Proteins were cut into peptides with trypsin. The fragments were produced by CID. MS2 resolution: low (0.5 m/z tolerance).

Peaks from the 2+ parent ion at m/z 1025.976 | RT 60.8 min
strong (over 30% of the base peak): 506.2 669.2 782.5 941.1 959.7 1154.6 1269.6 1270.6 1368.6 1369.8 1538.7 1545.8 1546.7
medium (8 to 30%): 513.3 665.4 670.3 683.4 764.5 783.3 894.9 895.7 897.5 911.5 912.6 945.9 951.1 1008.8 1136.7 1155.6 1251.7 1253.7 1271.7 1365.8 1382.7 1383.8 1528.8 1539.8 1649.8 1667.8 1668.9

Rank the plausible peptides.
* VAGGVEGLVDNEELYKDED - 0.99

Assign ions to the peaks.
  506.2 y4
  513.3 b6
  665.4 b8-H2O
  669.2 y5
  670.3 y5 iso1
  683.4 b8
  764.5 b9-H2O
  782.5 b9 or y6
  897.5 b10
  911.5 y7
  941.1 y17++
  959.7 b18++
  1154.6 y9
  1155.6 y9 iso1
  1251.7 b13-H2O
  1269.6 y10
  1270.6 y10 iso1
  1365.8 b14-NH3
  1368.6 y11
  1369.8 y11 iso1
  1382.7 b14
  1383.8 b14 iso1
  1528.8 b15-NH3
  1538.7 y13
  1539.8 y13 iso1
  1545.8 b15
  1546.7 b15 iso1
  1649.8 y14-H2O
  1667.8 y14
  1668.9 y14 iso1